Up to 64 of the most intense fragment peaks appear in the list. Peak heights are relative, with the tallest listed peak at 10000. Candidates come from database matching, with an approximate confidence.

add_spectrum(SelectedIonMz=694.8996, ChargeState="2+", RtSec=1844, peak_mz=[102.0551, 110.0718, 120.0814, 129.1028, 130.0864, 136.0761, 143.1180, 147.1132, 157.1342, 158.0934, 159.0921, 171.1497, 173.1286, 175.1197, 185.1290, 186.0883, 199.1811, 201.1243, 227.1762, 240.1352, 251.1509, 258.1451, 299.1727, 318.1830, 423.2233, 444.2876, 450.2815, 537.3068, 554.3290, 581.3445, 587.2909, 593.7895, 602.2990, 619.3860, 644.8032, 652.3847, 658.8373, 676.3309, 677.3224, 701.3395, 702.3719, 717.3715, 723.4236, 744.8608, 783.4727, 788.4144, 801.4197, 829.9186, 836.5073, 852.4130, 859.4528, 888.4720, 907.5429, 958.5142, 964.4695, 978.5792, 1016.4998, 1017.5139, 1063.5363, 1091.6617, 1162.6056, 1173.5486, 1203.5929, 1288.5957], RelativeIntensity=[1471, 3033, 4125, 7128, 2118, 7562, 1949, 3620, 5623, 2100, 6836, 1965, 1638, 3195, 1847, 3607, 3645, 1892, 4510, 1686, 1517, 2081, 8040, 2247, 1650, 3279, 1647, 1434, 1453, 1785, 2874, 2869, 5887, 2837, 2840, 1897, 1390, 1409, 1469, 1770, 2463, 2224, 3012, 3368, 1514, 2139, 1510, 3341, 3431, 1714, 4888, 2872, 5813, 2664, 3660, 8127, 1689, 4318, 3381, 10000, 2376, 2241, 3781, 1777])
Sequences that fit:
- ILVVDDDPYIVK: very likely
Elemental formula: C65H105N13O20
Matched intensity: 20%
Backbone bonds with an ion: 5 of 11
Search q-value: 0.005
Source protein: DNA-binding response regulator (DVU_0259, Q72FF5)
Location: 5-16
Stretches of unproven order: P8-V11
Peak assignments:
  147.1132 y1
  619.3860 y5
  964.4695 y8
  1063.5363 y9
  1162.6056 y10
  227.1762 b2
  129.1028 y1-H2O
  130.0864 y1-NH3
  199.1811 a2
  136.0761 Imm-Y

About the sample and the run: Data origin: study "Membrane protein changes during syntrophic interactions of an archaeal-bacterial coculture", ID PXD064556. The study covers Nitratidesulfovibrio vulgaris str. Hildenborough and Methanococcus maripaludis S2. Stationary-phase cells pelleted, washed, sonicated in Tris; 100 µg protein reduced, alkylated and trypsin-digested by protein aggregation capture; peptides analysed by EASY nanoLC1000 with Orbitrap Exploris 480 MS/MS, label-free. Sample conditions: material: whole cells; medium: CCMA medium, anaerobic, 37 °C; time: stationary phase. Digestion enzyme: trypsin. The instrument was Orbitrap Exploris 480, and the fragmentation method was HCD.